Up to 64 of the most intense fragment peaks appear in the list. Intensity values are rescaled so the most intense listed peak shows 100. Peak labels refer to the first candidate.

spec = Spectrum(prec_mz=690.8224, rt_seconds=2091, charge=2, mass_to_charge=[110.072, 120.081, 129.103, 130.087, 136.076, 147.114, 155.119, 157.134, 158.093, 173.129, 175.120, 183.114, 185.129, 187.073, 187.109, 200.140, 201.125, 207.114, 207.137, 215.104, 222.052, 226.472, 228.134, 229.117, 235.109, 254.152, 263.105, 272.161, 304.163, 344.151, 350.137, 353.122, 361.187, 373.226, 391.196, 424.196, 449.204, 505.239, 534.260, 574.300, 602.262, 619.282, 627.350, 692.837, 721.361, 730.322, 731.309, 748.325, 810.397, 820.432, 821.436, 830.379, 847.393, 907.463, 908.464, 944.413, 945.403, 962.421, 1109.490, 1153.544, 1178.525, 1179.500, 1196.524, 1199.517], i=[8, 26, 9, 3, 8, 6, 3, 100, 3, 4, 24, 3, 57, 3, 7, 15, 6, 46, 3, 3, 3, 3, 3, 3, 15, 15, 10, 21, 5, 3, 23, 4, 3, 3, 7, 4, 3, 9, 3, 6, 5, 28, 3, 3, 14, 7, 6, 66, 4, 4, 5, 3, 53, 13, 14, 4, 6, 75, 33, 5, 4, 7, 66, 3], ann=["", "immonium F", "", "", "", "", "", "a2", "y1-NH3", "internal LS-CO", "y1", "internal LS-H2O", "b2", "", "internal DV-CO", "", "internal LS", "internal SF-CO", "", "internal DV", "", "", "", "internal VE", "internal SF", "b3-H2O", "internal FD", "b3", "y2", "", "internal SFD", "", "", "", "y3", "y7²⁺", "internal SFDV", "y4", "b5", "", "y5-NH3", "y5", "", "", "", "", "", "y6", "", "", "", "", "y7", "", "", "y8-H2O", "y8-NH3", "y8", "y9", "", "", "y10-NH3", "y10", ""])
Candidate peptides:
* ALSFDVENNSER | very strong
Modified residues: none
Chemical formula: C57H89N17O23
Calculated monoisotopic mass: 1379.6317 Da
Bond coverage: 10 of 11
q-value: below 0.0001
Neutral mass: 1379.630 Da
Order not shown by the fragments: A1-L2

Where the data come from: The protein sample was treated with trypsin for digestion. Tandem mass spectra were obtained by HCD.